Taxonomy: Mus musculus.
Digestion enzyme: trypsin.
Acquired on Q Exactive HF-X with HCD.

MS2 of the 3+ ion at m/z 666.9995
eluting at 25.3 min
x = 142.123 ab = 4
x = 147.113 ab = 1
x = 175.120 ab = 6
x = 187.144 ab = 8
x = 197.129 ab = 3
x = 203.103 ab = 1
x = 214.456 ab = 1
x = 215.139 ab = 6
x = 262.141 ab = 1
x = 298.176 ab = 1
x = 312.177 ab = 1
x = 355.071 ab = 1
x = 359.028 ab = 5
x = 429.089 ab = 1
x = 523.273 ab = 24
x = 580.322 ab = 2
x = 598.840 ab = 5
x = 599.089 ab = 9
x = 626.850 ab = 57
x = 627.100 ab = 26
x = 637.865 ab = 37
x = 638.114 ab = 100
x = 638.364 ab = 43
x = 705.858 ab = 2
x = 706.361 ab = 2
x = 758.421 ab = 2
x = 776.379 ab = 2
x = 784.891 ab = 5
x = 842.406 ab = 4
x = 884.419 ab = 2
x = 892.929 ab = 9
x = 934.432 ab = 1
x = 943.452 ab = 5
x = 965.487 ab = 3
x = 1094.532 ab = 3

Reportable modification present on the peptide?
No modification to report.

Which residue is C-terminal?
Arginine (R)

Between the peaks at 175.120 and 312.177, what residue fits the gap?
The observed gap, 137.057, agrees with the residue mass of histidine (H), 137.059.

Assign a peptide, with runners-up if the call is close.
1. ITTDSASTKETNNIPNHR: 99%

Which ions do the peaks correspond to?
- 175.12: y1
- 187.14: a2
- 197.13: b2-H2O
- 215.14: b2
- 262.14: y4^2+
- 298.18: b3-H2O
- 312.18: y2
- 523.27: y4
- 705.86: y12^2+
- 706.36: y12^2+ M+1
- 776.38: y14-NH3^2+
- 784.89: y14^2+
- 842.41: y15^2+
- 884.42: y16-NH3^2+
- 892.93: y16^2+
- 943.45: y17^2+
- 965.49: y8
- 1094.53: y9

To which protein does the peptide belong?
Pleckstrin homology domain containing, family A member 5 (Plekha5, E9Q6H8), residues 287 to 304.

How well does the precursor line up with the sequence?
The error is 0.0 ppm relative to the theoretical m/z of 666.9995.

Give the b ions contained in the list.
b2.